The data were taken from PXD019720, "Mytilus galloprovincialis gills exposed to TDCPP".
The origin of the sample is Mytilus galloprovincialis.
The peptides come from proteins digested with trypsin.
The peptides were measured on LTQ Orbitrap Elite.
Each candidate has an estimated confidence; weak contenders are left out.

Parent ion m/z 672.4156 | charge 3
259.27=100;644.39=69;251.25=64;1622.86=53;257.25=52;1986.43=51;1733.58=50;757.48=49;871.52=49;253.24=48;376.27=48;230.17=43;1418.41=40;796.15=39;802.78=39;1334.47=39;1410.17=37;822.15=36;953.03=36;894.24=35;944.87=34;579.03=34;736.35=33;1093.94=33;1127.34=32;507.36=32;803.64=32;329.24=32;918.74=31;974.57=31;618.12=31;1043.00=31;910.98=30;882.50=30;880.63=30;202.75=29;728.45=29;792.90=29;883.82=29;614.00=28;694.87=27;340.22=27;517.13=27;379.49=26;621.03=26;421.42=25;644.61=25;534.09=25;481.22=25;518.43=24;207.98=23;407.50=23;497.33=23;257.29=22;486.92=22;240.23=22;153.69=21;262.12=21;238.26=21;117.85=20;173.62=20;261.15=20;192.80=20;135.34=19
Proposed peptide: (tmt)-VPAFLNVTDIAGLVK(tmt), 90%
Molecular formula: C89[13C]8H161N19[15N]2O24
Calculated monoisotopic mass: 2014.2232 Da
Precursor mass error: +0.9 ppm
Matched intensity: 15%
From protein: Obg-like ATPase 1 (MGAL_10B076908, A0A8B6FBK7)
Position in protein: 50-64
Measured neutral mass: 2014.225 Da
Order not fixed by the main ion series: P2-A3, V7-V14
Explained peaks: 230.17 tag ion; 329.24 b1; 376.27 y1; 497.33 b3; 644.39 b4; 757.48 b5; 871.52 b6